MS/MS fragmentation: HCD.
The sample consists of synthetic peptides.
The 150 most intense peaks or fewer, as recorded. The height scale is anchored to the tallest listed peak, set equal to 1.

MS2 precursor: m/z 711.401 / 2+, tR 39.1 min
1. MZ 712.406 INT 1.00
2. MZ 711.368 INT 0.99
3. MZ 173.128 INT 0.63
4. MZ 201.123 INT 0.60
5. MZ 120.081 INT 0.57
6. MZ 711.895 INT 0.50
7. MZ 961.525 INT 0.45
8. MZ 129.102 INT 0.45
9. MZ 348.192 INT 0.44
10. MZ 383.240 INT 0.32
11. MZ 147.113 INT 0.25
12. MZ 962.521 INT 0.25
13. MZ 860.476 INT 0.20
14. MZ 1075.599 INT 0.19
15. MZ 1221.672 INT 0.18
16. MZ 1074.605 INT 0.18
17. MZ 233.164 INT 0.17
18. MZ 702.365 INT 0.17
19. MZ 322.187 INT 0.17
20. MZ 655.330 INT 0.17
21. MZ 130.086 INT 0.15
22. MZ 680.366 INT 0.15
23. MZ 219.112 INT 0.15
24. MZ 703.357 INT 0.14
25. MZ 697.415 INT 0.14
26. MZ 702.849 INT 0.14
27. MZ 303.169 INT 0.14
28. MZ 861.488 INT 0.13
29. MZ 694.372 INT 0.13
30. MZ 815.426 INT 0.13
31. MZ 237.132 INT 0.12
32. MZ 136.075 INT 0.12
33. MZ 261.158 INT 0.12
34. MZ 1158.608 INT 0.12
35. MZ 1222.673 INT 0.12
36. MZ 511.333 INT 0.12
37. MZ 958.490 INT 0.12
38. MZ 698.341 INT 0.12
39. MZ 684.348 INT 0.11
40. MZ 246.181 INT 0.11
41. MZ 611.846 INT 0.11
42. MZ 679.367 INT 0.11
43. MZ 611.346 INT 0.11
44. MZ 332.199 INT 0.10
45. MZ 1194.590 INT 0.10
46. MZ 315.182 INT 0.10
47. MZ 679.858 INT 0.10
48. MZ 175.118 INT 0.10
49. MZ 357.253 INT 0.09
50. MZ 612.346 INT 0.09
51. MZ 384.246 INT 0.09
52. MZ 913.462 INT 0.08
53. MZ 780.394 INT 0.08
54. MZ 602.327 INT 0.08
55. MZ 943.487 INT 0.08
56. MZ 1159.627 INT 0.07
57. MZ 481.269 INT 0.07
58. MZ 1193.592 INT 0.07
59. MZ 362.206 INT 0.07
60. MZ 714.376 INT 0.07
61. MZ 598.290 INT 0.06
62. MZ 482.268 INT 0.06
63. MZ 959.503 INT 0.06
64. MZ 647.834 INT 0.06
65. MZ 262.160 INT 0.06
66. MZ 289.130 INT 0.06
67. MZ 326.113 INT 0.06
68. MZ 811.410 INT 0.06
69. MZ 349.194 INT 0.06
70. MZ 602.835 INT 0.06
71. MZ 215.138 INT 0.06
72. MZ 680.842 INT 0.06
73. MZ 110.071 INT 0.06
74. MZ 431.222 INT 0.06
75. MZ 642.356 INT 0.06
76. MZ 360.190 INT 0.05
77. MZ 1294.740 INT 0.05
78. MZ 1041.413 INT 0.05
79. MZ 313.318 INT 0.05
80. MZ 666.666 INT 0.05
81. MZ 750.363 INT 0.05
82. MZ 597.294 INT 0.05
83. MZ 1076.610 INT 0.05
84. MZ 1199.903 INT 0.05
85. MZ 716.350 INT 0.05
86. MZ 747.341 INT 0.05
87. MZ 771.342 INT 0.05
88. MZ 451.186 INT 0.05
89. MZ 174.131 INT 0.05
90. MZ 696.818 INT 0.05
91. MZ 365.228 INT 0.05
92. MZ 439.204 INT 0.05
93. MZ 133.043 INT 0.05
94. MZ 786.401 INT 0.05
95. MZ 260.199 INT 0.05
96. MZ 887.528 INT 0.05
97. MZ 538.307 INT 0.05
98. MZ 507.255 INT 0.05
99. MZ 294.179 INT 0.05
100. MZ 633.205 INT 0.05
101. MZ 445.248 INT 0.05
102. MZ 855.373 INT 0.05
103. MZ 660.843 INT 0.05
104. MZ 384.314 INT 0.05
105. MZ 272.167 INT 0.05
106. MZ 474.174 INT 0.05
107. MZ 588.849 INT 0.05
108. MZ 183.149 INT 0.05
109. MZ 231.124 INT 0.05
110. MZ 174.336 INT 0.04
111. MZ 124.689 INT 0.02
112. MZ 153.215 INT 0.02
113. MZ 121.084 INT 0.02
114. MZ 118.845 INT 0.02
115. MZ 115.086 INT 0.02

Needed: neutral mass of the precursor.
The value is 1420.787 Da, the product of (m/z − 1.00728) and 2.

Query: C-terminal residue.
Lysine, K.

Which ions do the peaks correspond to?
y1 +K 147.113; y2 +V 246.181; y3 +H 383.240; y4 +K 511.333; y5 +W 697.415; y6 +Y 860.476; y7 +T 961.525; y7++ 481.269; y8 +L 1074.605; y9 +F 1221.672; y9++ 611.346; b2 +SL 201.123; b3 +F 348.192; y1-H2O 129.102; y1-NH3 130.086; y3-H2O 365.228; b9-H2O 1158.608; a2 173.128; int. LT 215.138; int. LF-CO 233.164; int. HV 237.132; int. LF 261.158; int. WK 315.182; int. FLT 362.206; imm H 110.071; imm F 120.081; imm Y 136.075; imm F iso1 121.084; a2 iso1 174.131; b3 iso1 349.194; y3 iso1 384.246; y9++ iso1 611.846; y9++ iso2 612.346; y7 iso1 962.521; y8 iso1 1075.599; y8 iso2 1076.610; y9 iso1 1222.673

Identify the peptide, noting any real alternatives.
* SLFLTYWKHVK - secure